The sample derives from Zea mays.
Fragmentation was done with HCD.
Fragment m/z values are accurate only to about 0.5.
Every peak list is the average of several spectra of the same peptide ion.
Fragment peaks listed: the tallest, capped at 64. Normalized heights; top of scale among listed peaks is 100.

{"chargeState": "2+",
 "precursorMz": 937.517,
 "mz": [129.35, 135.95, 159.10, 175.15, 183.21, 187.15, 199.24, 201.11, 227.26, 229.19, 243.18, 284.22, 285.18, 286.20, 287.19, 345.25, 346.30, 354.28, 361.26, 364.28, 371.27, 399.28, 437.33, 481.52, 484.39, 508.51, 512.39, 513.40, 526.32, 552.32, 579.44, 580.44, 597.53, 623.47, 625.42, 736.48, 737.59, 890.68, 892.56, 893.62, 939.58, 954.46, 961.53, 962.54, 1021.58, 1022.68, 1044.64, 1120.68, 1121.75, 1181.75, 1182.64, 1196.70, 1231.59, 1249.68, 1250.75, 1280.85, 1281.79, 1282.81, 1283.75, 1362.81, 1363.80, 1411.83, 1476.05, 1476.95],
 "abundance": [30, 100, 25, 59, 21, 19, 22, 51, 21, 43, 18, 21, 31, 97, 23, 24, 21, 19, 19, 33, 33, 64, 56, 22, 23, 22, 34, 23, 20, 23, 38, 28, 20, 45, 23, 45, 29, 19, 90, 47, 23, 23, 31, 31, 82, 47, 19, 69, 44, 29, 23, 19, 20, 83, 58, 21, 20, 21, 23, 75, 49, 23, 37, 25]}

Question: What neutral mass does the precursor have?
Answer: 1873.019 Da; that is (m/z − 1.00728) times 2.

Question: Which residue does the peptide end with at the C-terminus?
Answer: Arginine, symbol R.

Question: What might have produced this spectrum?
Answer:
* DLGLLLEVEGVLADVYR: 99%

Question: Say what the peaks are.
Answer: 175.15 [y1] | 437.33 [y3] | 552.32 [y4] | 623.47 [y5] | 736.48 [y6] | 892.56 [y8] | 1021.58 [y9] | 1120.68 [y10] | 1249.68 [y11] | 1362.81 [y12] | 1476.05 [y13] | 229.19 [b2] | 286.20 [b3] | 399.28 [b4] | 512.39 [b5] | 625.42 [b6] | 201.11 [a2] | 371.27 [a4] | 484.39 [a5] | 597.53 [a6] | 135.95 [Y immonium] | 893.62 [y8 isotope] | 1022.68 [y9 isotope] | 1121.75 [y10 isotope] | 1250.75 [y11 isotope] | 1363.80 [y12 isotope] | 1476.95 [y13 isotope]

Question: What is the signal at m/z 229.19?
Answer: m/z 229.19, ion b2, the first 2 residues (DL), charge 1+.